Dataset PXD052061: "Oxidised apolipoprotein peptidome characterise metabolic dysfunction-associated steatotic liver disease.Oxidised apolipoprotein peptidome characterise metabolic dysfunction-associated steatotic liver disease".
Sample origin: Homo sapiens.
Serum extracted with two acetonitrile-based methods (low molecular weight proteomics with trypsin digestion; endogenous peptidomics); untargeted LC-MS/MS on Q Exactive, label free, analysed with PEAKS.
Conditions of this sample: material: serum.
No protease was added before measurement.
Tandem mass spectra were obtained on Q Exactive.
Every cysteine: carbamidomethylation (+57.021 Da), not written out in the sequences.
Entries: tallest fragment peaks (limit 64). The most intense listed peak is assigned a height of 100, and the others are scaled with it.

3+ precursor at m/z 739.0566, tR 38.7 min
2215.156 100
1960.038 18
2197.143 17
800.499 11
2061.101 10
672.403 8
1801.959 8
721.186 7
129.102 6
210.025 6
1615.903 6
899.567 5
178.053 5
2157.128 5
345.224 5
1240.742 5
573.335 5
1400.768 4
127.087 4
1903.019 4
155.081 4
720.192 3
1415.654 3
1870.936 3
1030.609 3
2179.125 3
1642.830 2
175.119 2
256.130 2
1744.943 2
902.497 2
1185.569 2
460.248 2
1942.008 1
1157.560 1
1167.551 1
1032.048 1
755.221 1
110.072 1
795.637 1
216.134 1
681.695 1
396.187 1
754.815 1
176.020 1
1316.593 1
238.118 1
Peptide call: GPTGTGESKCPLMVKVLDAVR (confidence 99%)
Modified residues: only the fixed ones
Formula: C94H163N27O30S2
Calculated monoisotopic mass: 2214.1501 Da
Precursor error: -0.9 ppm
Share of listed intensity explained: 78%
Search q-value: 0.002
Protein match: Transthyretin (TTR, P02766)
Residues: 21-41
Interpreted peaks: 127.09 (a2); 155.08 (b2); 175.12 (y1); 216.13 (int SK); 238.12 (b3-H2O); 256.13 (b3); 345.22 (y3); 396.19 (b5-H2O); 460.25 (y4); 573.34 (y5); 672.40 (y6); 800.50 (y7); 899.57 (y8); 1030.61 (y9); 1157.56 (a12); 1167.55 (b12-H2O); 1185.57 (b12); 1240.74 (y11); 1316.59 (b13); 1400.77 (y12); 1415.65 (b14); 1615.90 (y14); 1642.83 (b16); 1744.94 (y15); 1801.96 (y16); 1870.94 (b18); 1903.02 (y17); 1960.04 (y18); 2061.10 (y19); 2215.16 (p)